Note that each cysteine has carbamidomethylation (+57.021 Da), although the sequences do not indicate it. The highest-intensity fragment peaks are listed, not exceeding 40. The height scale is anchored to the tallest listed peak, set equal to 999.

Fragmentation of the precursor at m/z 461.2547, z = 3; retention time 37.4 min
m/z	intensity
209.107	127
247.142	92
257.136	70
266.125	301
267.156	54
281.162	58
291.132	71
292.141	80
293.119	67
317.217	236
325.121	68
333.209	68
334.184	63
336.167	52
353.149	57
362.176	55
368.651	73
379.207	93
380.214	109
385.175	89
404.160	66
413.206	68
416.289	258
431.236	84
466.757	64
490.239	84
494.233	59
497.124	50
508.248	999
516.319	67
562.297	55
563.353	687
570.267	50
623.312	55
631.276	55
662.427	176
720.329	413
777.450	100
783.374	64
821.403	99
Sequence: AHGLEPDVFVLGK (prob. 99%)
Molecular formula: C64H100N16O18 | Mass error: +1.5 ppm | Bonds covered: 9 of 12 | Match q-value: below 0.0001 | Source protein: Glutamate-1-semialdehyde 2,1-aminomutase (CCNA_03241, A0A0H3CCT4) | Location: 286-298 | Precursor neutral mass: 1380.742 Da
Assigned peaks: 209.107 = b_2; 247.142 = VF internal; 266.125 = b_3; 317.217 = y_3; 379.207 = b_4; 416.289 = y_4; 490.239 = b_5-H2O; 508.248 = b_5; 563.353 = y_5; 662.427 = y_6; 720.329 = b_7; 777.450 = y_7

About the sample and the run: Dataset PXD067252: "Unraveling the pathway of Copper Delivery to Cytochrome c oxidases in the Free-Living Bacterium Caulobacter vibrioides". The sample is from Caulobacter vibrioides NA1000. Conditions of this sample: strain: NA1000; material: whole cells. Proteolysis was carried out with trypsin. Analysis was carried out on timsTOF Pro.